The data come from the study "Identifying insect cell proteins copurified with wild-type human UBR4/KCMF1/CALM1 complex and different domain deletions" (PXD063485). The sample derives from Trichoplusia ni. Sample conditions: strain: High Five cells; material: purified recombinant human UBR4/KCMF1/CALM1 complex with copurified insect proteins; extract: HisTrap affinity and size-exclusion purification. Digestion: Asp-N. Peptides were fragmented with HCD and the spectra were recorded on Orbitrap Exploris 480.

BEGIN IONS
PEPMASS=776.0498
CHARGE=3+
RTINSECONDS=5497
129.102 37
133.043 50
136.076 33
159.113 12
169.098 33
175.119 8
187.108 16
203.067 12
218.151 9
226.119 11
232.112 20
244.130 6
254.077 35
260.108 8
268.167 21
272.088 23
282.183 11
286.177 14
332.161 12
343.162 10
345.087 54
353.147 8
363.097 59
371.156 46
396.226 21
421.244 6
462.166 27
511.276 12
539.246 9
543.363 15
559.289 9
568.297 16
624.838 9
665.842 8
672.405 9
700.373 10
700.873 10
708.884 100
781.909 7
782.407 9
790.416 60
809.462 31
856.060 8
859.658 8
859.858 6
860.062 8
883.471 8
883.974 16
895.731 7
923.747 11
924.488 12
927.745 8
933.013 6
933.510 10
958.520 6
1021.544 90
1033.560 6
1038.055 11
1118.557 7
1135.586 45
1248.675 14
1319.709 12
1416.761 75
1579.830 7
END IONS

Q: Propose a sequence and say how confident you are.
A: DSC(cam)VVSVYPALNPDHEALALR (probable, 90%)

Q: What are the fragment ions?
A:
708.884 y13++
1021.544 y9+
1416.761 y13+
790.416 y14++
363.097 b3+
345.087 b3-H2O+
133.043 imm. C(cam)
1135.586 y10+
169.098 int(PA)
136.076 imm. Y
809.462 y7+
462.166 b4+
396.226 int(PALN)
268.167 int(VVS-H2O)
232.112 int(C(cam)V-CO)
187.108 int(VS)
883.974 y16++ isotope
568.297 y10++
543.363 y5+
286.177 int(VVS)
1248.675 y11+
159.113 int(VS-CO)
924.488 y8+
203.067 b2+
511.276 y9++
1319.709 y12+
332.161 int(YPA)
282.183 int(PAL)
700.873 y13-NH3++ isotope
700.373 y13-NH3++
559.289 y10-H2O++
672.405 y6+
624.838 y11++
782.407 y14-NH3++ isotope
175.119 y1+
883.471 y16++
260.108 int(C(cam)V)
1118.557 y10-NH3+
1579.830 y14+
781.909 y14-NH3++

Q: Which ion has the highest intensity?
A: m/z 708.884 is identified as y13++, representing the last 13 residues (PALNPDHEALALR), charge 2+.

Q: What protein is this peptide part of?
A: Calsyntenin-1 (LOC113495942, A0A7E5VQW4), residues 663 to 683.

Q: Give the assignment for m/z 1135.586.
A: m/z 1135.586 is assigned as y10+, that is, the last 10 residues (NPDHEALALR), charge 1+.